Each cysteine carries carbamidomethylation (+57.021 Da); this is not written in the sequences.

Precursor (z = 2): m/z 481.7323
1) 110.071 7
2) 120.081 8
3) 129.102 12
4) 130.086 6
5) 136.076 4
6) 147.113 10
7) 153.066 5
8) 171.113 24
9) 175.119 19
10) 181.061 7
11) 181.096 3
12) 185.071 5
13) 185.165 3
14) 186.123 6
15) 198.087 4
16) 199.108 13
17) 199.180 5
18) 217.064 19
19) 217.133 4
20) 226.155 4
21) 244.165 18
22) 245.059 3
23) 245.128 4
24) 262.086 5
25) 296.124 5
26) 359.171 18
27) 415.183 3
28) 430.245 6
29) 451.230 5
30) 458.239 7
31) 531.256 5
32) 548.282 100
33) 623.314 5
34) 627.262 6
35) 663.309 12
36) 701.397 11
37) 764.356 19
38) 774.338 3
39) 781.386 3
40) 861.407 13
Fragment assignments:
120.081 → F immonium
171.113 → a2
175.119 → y1
181.096 → b2-H2O
199.108 → b2
217.133 → int(PF-CO)
245.128 → int(PF)
415.183 → b4
451.230 → y3
531.256 → y4-NH3
548.282 → y4
663.309 → y5
764.356 → y6
861.407 → y7
ID: TPTDPFER (99%)
Mods: none
Elemental formula: C42H63N11O15
Theoretical neutral mass: 961.4505 Da
Precursor mass error: -0.5 ppm

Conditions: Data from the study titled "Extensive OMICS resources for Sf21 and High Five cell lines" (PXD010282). Organisms in this study: Spodoptera frugiperda and Trichoplusia ni. Experimental condition: strain: Sf21; material: cells; extract: tryptic peptides, high pH reversed-phase prefractionated; method: MaxQuant Andromeda peak list, HCD FTMS. Digestion of the proteins employed trypsin. Fragment peaks have been charge-reduced to 1+ wherever their charge could be determined.